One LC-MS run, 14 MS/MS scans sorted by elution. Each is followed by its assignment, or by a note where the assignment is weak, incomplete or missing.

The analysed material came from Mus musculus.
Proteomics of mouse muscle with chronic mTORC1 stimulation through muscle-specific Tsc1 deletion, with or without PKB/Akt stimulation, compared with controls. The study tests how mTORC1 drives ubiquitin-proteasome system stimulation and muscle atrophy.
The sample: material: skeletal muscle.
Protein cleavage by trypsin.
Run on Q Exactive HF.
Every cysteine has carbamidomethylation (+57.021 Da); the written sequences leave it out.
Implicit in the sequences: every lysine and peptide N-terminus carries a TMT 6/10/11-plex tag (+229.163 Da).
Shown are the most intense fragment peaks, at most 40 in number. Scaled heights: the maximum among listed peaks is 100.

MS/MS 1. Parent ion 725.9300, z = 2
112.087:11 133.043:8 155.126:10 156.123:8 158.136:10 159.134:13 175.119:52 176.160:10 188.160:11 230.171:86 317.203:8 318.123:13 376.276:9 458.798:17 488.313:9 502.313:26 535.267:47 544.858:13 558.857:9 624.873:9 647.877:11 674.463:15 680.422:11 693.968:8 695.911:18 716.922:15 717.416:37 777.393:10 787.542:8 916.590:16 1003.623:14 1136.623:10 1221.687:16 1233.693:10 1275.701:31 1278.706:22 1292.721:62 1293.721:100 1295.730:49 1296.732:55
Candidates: {"SKLESLCR": "almost certain, 99%"}
Theoretical neutral mass: 1449.8379 Da; Mass error: +5.2 ppm; Matched intensity: 44%; Bond coverage: 7 of 7; Order taken from the database: none
Interpreted peaks: 112.087 (Imm-R-NH3), 133.043 (Imm-C(cam)), 175.119 (y_1+), 230.171 (tag ion), 317.203 (b_1+), 318.123 (y_2-NH3+), 458.798 (b_4++), 502.313 (b_5++), 535.267 (y_4+), 558.857 (b_6++), 674.463 (b_2+), 716.922 (precursor-H2O++), 717.416 (precursor-NH3++), 777.393 (y_6+), 787.542 (b_3+), 916.590 (b_4+), 1003.623 (b_5+)

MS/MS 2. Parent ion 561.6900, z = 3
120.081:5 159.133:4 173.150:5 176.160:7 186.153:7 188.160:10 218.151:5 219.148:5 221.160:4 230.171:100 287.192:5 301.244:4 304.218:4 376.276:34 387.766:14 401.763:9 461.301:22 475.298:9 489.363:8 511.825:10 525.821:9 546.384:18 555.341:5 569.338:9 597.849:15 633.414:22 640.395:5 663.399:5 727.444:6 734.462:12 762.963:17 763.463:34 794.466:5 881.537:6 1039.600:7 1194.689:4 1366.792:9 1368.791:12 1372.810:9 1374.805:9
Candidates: {"GKGTFTSGLK": "almost certain, 99%"}
Theoretical neutral mass: 1682.0335 Da; Mass error: +8.7 ppm; Matched intensity: 56%; Bond coverage: 8 of 9; Protein: Succinate--CoA ligase [ADP-forming] subunit beta, mitochondrial (Sucla2, Q9Z2I9); Order taken from the database: G3-T4
Interpreted peaks: 120.081 (Imm-F), 230.171 (tag ion), 287.192 (b_1+), 376.276 (y_1+), 401.763 (b_4++), 475.298 (b_5++), 489.363 (y_2+), 525.821 (b_6++), 546.384 (y_3+), 569.338 (b_7++), 597.849 (b_8++), 633.414 (y_4+), 663.399 (int KGTF), 734.462 (y_5+), 881.537 (y_6+), 1039.600 (y_8+), 1194.689 (b_8+)

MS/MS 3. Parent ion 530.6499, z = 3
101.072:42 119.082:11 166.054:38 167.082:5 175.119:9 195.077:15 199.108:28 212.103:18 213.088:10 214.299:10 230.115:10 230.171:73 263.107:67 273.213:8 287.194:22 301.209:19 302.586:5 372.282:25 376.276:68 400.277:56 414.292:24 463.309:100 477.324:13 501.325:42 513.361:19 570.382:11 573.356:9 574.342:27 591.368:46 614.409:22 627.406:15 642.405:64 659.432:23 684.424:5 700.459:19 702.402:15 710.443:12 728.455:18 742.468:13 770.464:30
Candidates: {"GLELQTQQSK": "highly likely, 95%"}
Theoretical neutral mass: 1588.9190 Da; Mass error: +5.6 ppm; Matched intensity: 64%; Bond coverage: 7 of 9; Protein: Presequence protease, mitochondrial (Pitrm1, Q8K411); Order taken from the database: E3-L4, T6-Q7
Interpreted peaks: 101.072 (Imm-Q), 212.103 (int QT-H2O), 230.115 (int QT), 230.171 (tag ion), 287.194 (b_1+), 372.282 (a_2+), 376.276 (y_1+), 400.277 (b_2+), 463.309 (y_2+), 501.325 (a_3+), 573.356 (y_3-H2O+), 574.342 (y_3-NH3+), 591.368 (y_3+), 614.409 (a_4+), 642.405 (b_4+), 702.402 (y_4-NH3+), 742.468 (a_5+), 770.464 (b_5+)

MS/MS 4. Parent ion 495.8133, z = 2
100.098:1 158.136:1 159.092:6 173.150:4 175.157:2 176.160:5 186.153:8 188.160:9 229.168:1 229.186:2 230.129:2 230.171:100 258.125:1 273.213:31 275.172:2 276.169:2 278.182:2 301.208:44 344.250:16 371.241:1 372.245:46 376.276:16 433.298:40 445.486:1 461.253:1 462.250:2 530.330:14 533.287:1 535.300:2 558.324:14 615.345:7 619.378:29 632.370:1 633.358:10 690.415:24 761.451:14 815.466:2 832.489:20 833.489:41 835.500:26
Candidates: {"AISITTR": "more likely than not, 75%"}
Interpreted peaks: 230.171 (tag ion), 273.213 (a_1+), 276.169 (y_2+), 301.208 (b_1+), 690.415 (y_6+)

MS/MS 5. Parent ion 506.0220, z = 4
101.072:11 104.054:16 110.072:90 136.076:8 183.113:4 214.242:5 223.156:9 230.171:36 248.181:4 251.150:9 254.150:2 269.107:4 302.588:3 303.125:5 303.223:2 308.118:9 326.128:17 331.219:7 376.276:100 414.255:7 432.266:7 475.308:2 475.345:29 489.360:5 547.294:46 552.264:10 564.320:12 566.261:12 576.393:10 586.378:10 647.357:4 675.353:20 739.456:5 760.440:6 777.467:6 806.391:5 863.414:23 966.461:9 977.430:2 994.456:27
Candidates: {"TTDQMGMHISSQVK": "almost certain, 99%"}
Theoretical neutral mass: 2020.0487 Da; Mass error: +5.0 ppm; Matched intensity: 86%; Bond coverage: 11 of 13; Protein: Titin (Ttn, A2ASS6); Order taken from the database: S10-Q12
Interpreted peaks: 101.072 (Imm-Q), 104.054 (Imm-M), 110.072 (Imm-H), 223.156 (int HI-CO), 230.171 (tag ion), 251.150 (int HI), 269.107 (int MH), 303.223 (a_1+), 326.128 (int GMH), 331.219 (b_1+), 376.276 (y_1+), 414.255 (b_2-H2O+), 432.266 (b_2+), 475.345 (y_2+), 547.294 (b_3+), 566.261 (b_8++), 586.378 (y_3-NH3+), 647.357 (a_4+), 675.353 (b_4+), 760.440 (y_5-NH3+), 777.467 (y_5+), 806.391 (b_5+), 863.414 (b_6+), 966.461 (a_7+), 977.430 (b_7-NH3+), 994.456 (b_7+)

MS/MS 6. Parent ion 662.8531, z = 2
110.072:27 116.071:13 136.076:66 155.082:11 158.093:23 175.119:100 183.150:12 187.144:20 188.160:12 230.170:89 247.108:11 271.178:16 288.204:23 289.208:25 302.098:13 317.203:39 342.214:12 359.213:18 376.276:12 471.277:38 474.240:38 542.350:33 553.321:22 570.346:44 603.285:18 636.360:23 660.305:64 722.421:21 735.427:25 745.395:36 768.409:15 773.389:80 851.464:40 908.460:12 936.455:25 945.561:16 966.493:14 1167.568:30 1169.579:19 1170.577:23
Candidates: {"EDEGLYTIR": "almost certain, 99%"}
Theoretical neutral mass: 1323.6873 Da; Mass error: +3.3 ppm; Matched intensity: 59%; Bond coverage: 8 of 8; Protein: Myomesin-1 (Myom1, Q62234); Order taken from the database: none
Interpreted peaks: 136.076 (Imm-Y), 158.093 (y_1-NH3+), 175.119 (y_1+), 230.170 (tag ion), 271.178 (y_2-NH3+), 288.204 (y_2+), 302.098 (int DEG), 359.213 (b_1+), 474.240 (b_2+), 603.285 (b_3+), 660.305 (b_4+), 722.421 (y_6+), 745.395 (a_5+), 773.389 (b_5+), 851.464 (y_7+), 908.460 (a_6+), 936.455 (b_6+), 966.493 (y_8+)

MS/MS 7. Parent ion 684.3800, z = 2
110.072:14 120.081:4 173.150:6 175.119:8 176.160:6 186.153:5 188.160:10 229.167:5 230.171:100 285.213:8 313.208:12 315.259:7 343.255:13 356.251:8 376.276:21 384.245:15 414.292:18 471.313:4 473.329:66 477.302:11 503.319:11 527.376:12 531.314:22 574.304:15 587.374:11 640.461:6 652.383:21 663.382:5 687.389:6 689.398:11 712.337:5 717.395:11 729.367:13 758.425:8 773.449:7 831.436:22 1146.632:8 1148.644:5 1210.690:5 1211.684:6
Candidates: {"M(ox)AFWNPK": "highly likely, 90%"}
Theoretical neutral mass: 1366.7473 Da; Mass error: -1.4 ppm; Matched intensity: 55%; Bond coverage: 4 of 6; Order taken from the database: M1-F3
Interpreted peaks: 120.081 (Imm-F), 230.171 (tag ion), 376.276 (y_1+), 384.245 (b_2-CH4SO+), 473.329 (y_2+), 531.314 (b_3-CH4SO+), 587.374 (y_3+), 652.383 (precursor-CH4SO++), 717.395 (b_4-CH4SO+), 773.449 (y_4+), 831.436 (b_5-CH4SO+)

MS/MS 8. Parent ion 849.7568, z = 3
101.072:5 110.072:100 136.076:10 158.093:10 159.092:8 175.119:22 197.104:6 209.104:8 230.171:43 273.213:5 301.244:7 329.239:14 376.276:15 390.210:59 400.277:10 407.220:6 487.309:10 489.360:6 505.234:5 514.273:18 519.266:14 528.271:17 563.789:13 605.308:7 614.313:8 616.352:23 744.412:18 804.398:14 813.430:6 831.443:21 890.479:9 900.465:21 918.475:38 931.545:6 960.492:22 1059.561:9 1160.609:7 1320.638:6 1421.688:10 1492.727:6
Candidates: {"VASEQSSHATCTVGVWIDAGSR": "almost certain, 99%"}
Theoretical neutral mass: 2546.2386 Da; Mass error: +3.9 ppm; Matched intensity: 89%; Bond coverage: 17 of 21; Protein: Cytochrome b-c1 complex subunit 1, mitochondrial (Uqcrc1, Q9CZ13); Order taken from the database: G14-V15, W16-I17, A19-S21
Interpreted peaks: 101.072 (Imm-Q), 110.072 (Imm-H), 158.093 (y_1-NH3+), 159.092 (Imm-W), 175.119 (y_1+), 209.104 (int HA), 230.171 (tag ion), 301.244 (a_1+), 329.239 (b_1+), 390.210 (y_4+), 400.277 (b_2+), 487.309 (b_3+), 505.234 (y_5+), 519.266 (b_8-H2O++), 528.271 (b_8++), 563.789 (b_9++), 605.308 (b_10-H2O++), 614.313 (b_10++), 616.352 (b_4+), 744.412 (b_5+), 804.398 (y_7+), 813.430 (b_6-H2O+), 831.443 (b_6+), 890.479 (a_7+), 900.465 (b_7-H2O+), 918.475 (b_7+), 960.492 (y_9+), 1059.561 (y_10+), 1160.609 (y_11+), 1320.638 (y_12+), 1421.688 (y_13+), 1492.727 (y_14+)

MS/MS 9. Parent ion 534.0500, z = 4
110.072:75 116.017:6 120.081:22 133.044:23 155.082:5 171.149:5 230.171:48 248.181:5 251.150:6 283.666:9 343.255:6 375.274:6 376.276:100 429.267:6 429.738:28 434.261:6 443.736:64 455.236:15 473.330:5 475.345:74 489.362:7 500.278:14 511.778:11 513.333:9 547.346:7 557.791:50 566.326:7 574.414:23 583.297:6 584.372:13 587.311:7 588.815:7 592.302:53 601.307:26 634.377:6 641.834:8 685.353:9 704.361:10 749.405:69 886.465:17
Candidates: {"FGISDHIDSVCVVVK": "almost certain, 99%"}
Theoretical neutral mass: 2132.1706 Da; Mass error: +0.2 ppm; Matched intensity: 79%; Bond coverage: 11 of 14; Protein: Titin (Ttn, A2ASS6); Order taken from the database: F1-G2, V10-V12
Interpreted peaks: 110.072 (Imm-H), 120.081 (Imm-F), 133.044 (Imm-C(cam)), 230.171 (tag ion), 251.150 (int HI), 376.276 (y_1+), 434.261 (b_2+), 443.736 (b_6++), 475.345 (y_2+), 500.278 (b_7++), 547.346 (b_3+), 557.791 (b_8++), 574.414 (y_3+), 592.302 (b_9-H2O++), 601.307 (b_9++), 634.377 (b_4+), 641.834 (b_10-H2O++), 749.405 (b_5+), 886.465 (b_6+)

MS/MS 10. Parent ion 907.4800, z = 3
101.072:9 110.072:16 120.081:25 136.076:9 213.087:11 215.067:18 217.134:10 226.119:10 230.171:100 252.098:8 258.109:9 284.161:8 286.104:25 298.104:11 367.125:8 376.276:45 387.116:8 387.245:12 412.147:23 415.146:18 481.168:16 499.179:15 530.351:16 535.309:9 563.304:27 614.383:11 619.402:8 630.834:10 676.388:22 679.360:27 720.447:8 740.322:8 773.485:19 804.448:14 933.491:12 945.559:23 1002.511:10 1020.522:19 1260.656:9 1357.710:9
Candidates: {"EGFLQESVPFPPMSGDSRPGK": "almost certain, 99%"}
Theoretical neutral mass: 2719.4045 Da; Mass error: +5.0 ppm; Matched intensity: 61%; Bond coverage: 10 of 20; Protein: Obscurin (Obscn, A2AAJ9); Order taken from the database: E1-F3, V8-F10, P12-D16, S17-R18, P19-G20
Interpreted peaks: 101.072 (Imm-Q), 120.081 (Imm-F), 230.171 (tag ion), 258.109 (int QE), 284.161 (int SVP), 376.276 (y_1+), 387.245 (y_5++), 530.351 (y_3+), 535.309 (a_3+), 563.304 (b_3+), 630.834 (y_10++), 676.388 (b_4+), 679.360 (y_11++), 773.485 (y_5+), 804.448 (b_5+), 933.491 (b_6+), 1002.511 (b_7-H2O+), 1020.522 (b_7+), 1260.656 (y_10+), 1357.710 (y_11+)

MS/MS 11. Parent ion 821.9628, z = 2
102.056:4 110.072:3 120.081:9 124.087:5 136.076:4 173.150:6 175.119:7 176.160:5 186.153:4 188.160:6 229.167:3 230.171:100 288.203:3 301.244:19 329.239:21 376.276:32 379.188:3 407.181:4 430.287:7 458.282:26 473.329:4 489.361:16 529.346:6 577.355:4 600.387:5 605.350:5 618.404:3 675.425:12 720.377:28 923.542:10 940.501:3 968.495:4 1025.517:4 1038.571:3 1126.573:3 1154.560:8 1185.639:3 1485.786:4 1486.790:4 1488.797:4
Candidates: {"VEFDTFGELK": "almost certain, 99%"}
Theoretical neutral mass: 1641.9020 Da; Mass error: +5.5 ppm; Matched intensity: 80%; Bond coverage: 8 of 9; Protein: Fumarate hydratase, mitochondrial (Fh, P97807); Order taken from the database: T5-F6
Interpreted peaks: 102.056 (Imm-E), 120.081 (Imm-F), 230.171 (tag ion), 301.244 (a_1+), 329.239 (b_1+), 376.276 (y_1+), 430.287 (a_2+), 458.282 (b_2+), 489.361 (y_2+), 577.355 (a_3+), 600.387 (y_3-H2O+), 605.350 (b_3+), 618.404 (y_3+), 675.425 (y_4+), 720.377 (b_4+), 923.542 (y_6+), 940.501 (a_6+), 968.495 (b_6+), 1025.517 (b_7+), 1038.571 (y_7+), 1154.560 (b_8+), 1185.639 (y_8+)

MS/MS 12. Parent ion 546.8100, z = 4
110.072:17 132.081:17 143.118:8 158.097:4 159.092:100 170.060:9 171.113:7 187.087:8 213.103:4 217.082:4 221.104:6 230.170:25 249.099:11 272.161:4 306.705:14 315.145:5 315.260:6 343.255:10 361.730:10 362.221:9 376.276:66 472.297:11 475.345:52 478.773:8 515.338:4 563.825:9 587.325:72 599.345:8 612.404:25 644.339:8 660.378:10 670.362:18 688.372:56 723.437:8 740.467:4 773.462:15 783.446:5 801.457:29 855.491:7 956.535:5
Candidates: {"LEDTLWAGLTDQHVK": "almost certain, 99%"}
Theoretical neutral mass: 2183.1992 Da; Mass error: +5.3 ppm; Matched intensity: 88%; Bond coverage: 13 of 14; Protein: 3-ketoacyl-CoA thiolase, mitochondrial (Acaa2, Q8BWT1); Order taken from the database: G8-L9
Interpreted peaks: 110.072 (Imm-H), 143.118 (int GL-CO), 159.092 (Imm-W), 171.113 (int GL), 217.082 (int DT), 230.170 (tag ion), 272.161 (int GLT), 306.705 (y_3++), 315.145 (int WAG), 315.260 (a_1+), 343.255 (b_1+), 362.221 (y_4-NH3++), 376.276 (y_1+), 472.297 (b_2+), 475.345 (y_2+), 478.773 (y_6++), 563.825 (y_8++), 587.325 (b_3+), 599.345 (y_9++), 612.404 (y_3+), 660.378 (a_4+), 670.362 (b_4-H2O+), 688.372 (b_4+), 723.437 (y_4-NH3+), 740.467 (y_4+), 773.462 (a_5+), 783.446 (b_5-H2O+), 801.457 (b_5+), 855.491 (y_5+), 956.535 (y_6+)

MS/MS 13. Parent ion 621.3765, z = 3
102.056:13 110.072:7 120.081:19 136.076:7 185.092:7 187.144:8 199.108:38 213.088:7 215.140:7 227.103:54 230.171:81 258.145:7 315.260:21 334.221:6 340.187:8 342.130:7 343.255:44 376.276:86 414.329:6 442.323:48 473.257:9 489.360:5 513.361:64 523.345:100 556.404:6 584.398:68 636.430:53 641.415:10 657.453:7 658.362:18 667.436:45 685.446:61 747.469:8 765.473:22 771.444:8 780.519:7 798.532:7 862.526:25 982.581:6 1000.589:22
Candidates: {"IVAATLSDPELFK": "almost certain, 99%"}
Theoretical neutral mass: 1861.0966 Da; Mass error: +5.9 ppm; Matched intensity: 92%; Bond coverage: 11 of 12; Protein: Aspartate aminotransferase, cytoplasmic (Got1, P05201); Order taken from the database: S7-D8
Interpreted peaks: 102.056 (Imm-E), 120.081 (Imm-F), 185.092 (int DP-CO), 187.144 (int TL-CO), 199.108 (int PE-CO), 213.088 (int DP), 215.140 (int TL), 227.103 (int PE), 230.171 (tag ion), 315.260 (a_1+), 340.187 (int PEL), 342.130 (int DPE), 343.255 (b_1+), 376.276 (y_1+), 414.329 (a_2+), 442.323 (b_2+), 513.361 (b_3+), 523.345 (y_2+), 556.404 (a_4+), 584.398 (b_4+), 636.430 (y_3+), 657.453 (a_5+), 667.436 (b_5-H2O+), 685.446 (b_5+), 747.469 (y_4-H2O+), 765.473 (y_4+), 780.519 (b_6-H2O+), 798.532 (b_6+), 862.526 (y_5+), 982.581 (b_8-H2O+), 1000.589 (b_8+)

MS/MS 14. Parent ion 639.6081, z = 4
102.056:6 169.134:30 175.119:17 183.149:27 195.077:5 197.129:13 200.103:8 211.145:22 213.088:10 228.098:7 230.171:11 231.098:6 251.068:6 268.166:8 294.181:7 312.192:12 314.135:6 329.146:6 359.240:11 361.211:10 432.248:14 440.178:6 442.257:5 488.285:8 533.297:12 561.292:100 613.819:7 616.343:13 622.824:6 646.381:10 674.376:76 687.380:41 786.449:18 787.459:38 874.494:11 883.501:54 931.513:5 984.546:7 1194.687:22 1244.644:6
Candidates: {"MAEILSGTETVPLTPVAQEALR": "almost certain, 99%"}
Theoretical neutral mass: 2554.3879 Da; Mass error: +6.0 ppm; Matched intensity: 94%; Bond coverage: 16 of 21; Protein: Titin (Ttn, A2ASS6); Order taken from the database: T8-V11, P12-L13, A20-L21
Interpreted peaks: 102.056 (Imm-E), 169.134 (int VP-CO), 175.119 (y_1+), 183.149 (int PL-CO), 197.129 (int VP), 200.103 (int AQ), 211.145 (int PL), 213.088 (int TE-H2O), 230.171 (tag ion), 231.098 (int TE), 268.166 (int PVA), 294.181 (int PLT-H2O), 312.192 (int PLT), 329.146 (int AQE), 359.240 (y_3+), 361.211 (b_1+), 432.248 (b_2+), 442.257 (y_8++), 488.285 (y_4+), 533.297 (a_3+), 561.292 (b_3+), 616.343 (y_5+), 646.381 (a_4+), 674.376 (b_4+), 687.380 (y_6+), 786.449 (y_7+), 787.459 (b_5+), 874.494 (b_6+), 883.501 (y_8+), 931.513 (b_7+), 984.546 (y_9+), 1194.687 (y_11+), 1244.644 (b_10-H2O+)